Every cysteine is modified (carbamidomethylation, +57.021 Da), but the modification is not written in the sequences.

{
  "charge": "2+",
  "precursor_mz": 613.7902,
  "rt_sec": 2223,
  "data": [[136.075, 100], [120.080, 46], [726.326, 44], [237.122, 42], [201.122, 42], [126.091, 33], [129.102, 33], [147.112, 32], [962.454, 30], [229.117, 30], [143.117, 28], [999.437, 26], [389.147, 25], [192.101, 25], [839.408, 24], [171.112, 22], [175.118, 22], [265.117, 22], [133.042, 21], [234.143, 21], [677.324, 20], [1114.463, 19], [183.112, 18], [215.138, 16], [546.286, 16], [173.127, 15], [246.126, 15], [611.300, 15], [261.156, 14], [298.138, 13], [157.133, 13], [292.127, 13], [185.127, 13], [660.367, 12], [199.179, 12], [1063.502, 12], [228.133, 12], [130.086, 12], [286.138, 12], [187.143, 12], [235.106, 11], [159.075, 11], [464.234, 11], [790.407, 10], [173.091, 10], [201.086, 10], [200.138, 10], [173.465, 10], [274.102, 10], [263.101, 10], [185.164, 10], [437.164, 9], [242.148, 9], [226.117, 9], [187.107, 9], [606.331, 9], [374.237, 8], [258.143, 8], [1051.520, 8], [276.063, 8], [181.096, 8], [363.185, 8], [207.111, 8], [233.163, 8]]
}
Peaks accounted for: {"y1-18": 129.102, "y1-17": 130.086, "Imm-Y": 136.075, "y1": 147.112, "a2": 237.122, "y2": 261.156, "b2": 265.117, "TGD internal": 274.102, "y3": 374.237, "b4": 437.164, "y7": 790.407, "y9": 962.454, "y10": 1063.502}
Best hit: YTGDVMGELNK
How sure: 99%
Mods: none
Elemental formula: C52H83N13O19S
Monoisotopic mass: 1225.5649 Da
Precursor mass error: +0.8 ppm
Share of listed intensity explained: 29%
Backbone bonds with an ion: 6 of 10
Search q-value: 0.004
Measured neutral mass: 1225.566 Da
Termini: one end was not made by the enzyme

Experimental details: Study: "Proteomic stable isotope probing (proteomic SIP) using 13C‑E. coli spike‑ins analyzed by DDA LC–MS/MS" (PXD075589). Sample conditions: organism: mouse gut microbiome with Escherichia coli spike-in; material: feces peptides spiked with E. coli peptides; treatment: 13C-labeled E. coli peptide spike-in; dose: 50 atom% 13C. Enzyme used for proteolysis: trypsin. Tandem mass spectra were obtained on Orbitrap Fusion by means of HCD fragmentation.